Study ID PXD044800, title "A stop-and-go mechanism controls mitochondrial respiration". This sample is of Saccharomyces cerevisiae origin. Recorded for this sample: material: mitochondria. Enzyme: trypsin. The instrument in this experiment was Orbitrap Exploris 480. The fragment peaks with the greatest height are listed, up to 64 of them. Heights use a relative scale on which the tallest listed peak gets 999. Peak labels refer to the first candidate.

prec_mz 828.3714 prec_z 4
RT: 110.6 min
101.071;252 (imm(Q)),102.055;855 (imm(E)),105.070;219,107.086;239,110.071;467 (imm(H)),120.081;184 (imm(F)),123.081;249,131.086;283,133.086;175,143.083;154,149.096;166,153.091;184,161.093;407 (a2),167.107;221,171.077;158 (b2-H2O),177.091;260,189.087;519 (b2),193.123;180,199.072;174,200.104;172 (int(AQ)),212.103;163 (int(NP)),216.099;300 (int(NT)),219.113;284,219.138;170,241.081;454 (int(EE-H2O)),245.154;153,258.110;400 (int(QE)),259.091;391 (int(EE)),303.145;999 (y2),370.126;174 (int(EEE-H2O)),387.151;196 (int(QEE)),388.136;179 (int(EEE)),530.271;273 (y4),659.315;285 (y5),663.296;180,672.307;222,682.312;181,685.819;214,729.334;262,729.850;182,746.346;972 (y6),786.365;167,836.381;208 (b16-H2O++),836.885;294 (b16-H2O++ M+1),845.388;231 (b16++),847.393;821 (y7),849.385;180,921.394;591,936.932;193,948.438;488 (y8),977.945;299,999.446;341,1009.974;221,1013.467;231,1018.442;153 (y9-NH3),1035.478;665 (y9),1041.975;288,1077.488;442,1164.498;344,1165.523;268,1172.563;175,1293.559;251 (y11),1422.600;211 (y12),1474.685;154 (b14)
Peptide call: TSNPAGSWKDDTTLNTAQEEESTTSENLHF (fairly high)
Mods: none; Chemical formula: C138H208N38O57; Calculated monoisotopic mass: 3309.4546 Da; Cleavages seen: 12 of 29; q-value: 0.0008; Source protein: Small ribosomal subunit protein mS23 (RSM25, P40496); Protein positions: 235-264; Observed mass: 3309.456 Da; Order not shown by the fragments: T1-S2, N3-L14, N15-T16, A17-Q18, N27-L28, H29-F30